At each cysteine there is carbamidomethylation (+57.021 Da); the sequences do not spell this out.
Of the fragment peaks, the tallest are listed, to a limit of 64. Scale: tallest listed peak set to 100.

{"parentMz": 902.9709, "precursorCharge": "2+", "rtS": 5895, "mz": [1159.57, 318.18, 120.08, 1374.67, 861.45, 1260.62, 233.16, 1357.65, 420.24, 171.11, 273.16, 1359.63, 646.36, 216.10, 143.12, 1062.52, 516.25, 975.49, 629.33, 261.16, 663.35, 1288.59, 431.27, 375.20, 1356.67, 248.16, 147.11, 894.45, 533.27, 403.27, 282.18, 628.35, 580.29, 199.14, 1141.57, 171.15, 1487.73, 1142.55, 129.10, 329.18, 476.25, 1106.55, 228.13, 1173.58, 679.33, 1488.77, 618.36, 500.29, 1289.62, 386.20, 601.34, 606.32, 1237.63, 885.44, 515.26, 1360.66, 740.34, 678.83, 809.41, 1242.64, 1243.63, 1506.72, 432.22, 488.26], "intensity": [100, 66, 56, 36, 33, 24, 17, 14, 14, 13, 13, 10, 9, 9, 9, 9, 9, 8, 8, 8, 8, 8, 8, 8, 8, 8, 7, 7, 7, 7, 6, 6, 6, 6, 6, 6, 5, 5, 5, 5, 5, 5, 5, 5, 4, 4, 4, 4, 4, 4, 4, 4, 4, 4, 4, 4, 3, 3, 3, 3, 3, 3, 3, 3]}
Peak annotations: y1 +K at 147.11 | y2 +T at 248.16 | y4 +TA at 420.24 | y5 +W at 606.32 | y6 +G at 663.35 | y8 +PT at 861.45 | y9 +N at 975.49 | y10 +S at 1062.52 | y11 +P at 1159.57 | y11 2+ at 580.29 | y12 +T at 1260.62 | y13 +N at 1374.67 | b2 +GI at 171.11 | b3 +F at 318.18 | b4 +I at 431.27 | b6 +NT at 646.36 | y1-H2O at 129.10 | y11-H2O at 1141.57 | y11-NH3 at 1142.55 | y13-H2O at 1356.67 | y13-NH3 at 1357.65 | y13-H2O 2+ at 678.83 | y15-NH3 2+ at 809.41 | b6-H2O at 628.35 | b6-NH3 at 629.33 | a2 at 143.12 | a4 at 403.27 | a6 at 618.36 | precursor-NH3 2+ at 894.45 | NT internal at 216.10 | IN internal at 228.13 | IF-CO internal at 233.16 | IF internal at 261.16 | INT internal at 329.18 | FIN internal at 375.20 | FINT internal at 476.25 | imm(F) at 120.08 | y13-H2O 2+ isotope at 679.33
Peptide matches: {"GIFINTPSNPTGWTATK": "60%", "GLFINTPSNPTGWTATK": "30%"}
I/L variants: identical fragment masses.
Neutral mass: 1803.927 Da

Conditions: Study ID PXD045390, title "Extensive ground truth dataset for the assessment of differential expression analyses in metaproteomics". Cleavage enzyme: trypsin. Precursors were fragmented using HCD; instrument: Orbitrap Exploris 480.